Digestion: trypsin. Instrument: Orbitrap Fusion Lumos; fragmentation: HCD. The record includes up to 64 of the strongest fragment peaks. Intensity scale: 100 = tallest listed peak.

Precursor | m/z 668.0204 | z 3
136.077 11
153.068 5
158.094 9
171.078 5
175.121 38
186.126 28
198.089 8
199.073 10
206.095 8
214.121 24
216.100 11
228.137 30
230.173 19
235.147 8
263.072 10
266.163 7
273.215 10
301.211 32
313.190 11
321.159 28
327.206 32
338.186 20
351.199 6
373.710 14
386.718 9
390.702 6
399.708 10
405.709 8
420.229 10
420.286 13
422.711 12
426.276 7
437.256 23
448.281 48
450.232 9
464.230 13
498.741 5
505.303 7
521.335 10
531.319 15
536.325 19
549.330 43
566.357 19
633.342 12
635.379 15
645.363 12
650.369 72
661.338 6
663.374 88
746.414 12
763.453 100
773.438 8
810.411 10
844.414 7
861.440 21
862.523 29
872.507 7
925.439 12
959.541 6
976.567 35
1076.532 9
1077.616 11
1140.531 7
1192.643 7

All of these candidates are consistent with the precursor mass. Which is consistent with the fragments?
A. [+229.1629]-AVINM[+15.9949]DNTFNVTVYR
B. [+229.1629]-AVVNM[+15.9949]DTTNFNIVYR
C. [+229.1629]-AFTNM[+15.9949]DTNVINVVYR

Best fit: C
b and y ions with a match: 4 for A, 4 for B and 17 for C.

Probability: 0.99
Explained peaks: 136.077: immonium Y, 158.094: y1-17, 175.121: y1, 186.126: internal NV-28, 198.089: internal TN-18, 214.121: internal NV, 216.100: internal TN, 228.137: internal IN, 230.173: tag ion, 263.072: internal M[+15.9949]D, 273.215: a1, 301.211: b1, 313.190: internal NVV, 321.159: y2-17, 327.206: internal NVI, 338.186: y2, 420.229: y3-17, 420.286: a2, 426.276: internal VINV, 437.256: y3, 448.281: b2, 521.335: a3, 531.319: b3-18, 536.325: y4, 549.330: b3, 633.342: y5-17, 635.379: a4, 645.363: b4-18, 650.369: y5, 661.338: y11-18^2+, 663.374: b4, 746.414: b5-64, 763.453: y6, 810.411: b5, 861.440: b6-64, 862.523: y7, 925.439: b6, 959.541: y8-17, 976.567: y8, 1076.532: b8-64, 1077.616: y9, 1140.531: b8, 1192.643: y10